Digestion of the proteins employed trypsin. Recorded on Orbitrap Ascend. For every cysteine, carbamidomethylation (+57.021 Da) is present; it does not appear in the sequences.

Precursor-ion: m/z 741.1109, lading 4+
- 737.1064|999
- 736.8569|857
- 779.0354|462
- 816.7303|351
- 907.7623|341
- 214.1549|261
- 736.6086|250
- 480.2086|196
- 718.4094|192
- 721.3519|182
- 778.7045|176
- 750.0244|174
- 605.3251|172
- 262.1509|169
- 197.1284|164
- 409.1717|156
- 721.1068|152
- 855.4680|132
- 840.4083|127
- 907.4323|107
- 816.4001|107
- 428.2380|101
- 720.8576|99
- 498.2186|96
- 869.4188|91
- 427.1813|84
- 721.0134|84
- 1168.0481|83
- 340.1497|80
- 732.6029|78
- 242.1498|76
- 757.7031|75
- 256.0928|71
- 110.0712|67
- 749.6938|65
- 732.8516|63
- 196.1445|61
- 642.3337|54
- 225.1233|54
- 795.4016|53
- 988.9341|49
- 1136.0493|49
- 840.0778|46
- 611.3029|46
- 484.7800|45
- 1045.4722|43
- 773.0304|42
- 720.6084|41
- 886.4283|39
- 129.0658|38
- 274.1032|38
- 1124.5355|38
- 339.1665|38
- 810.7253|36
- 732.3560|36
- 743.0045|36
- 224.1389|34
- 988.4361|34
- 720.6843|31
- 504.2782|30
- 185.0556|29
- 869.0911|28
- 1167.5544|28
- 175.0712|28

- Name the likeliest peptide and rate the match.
  QIDSALSSGTVM(ox)RDSNGEEIHLTLESR
P(correct): 99%

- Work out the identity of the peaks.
  737.1064	precursor-NH3++++ M+1
736.8569	precursor-NH3++++
779.0354	y21+++ M+1
214.1549	a2
736.6086	precursor-H2O++++
718.4094	y6
778.7045	y21+++
605.3251	y5
262.1509	y2
855.4680	y7
840.4083	y23+++ M+1
907.4323	y25+++
816.4001	y22+++
428.2380	y7++
498.2186	b5-NH3
427.1813	b4-NH3
340.1497	b3-NH3
242.1498	b2
256.0928	int. DSA-H2O
110.0712	Imm-H
749.6938	y20+++
642.3337	y11++
225.1233	b2-NH3
988.9341	b19-NH3++
840.0778	y23+++
611.3029	b6-NH3
484.7800	y8++
1045.4722	b20-NH3++
274.1032	int. DSA
339.1665	b3-H2O
224.1389	b2-H2O
988.4361	b19-H2O++
720.6843	y19+++
504.2782	y4
869.0911	y24+++
1167.5544	y21++
175.0712	int. SS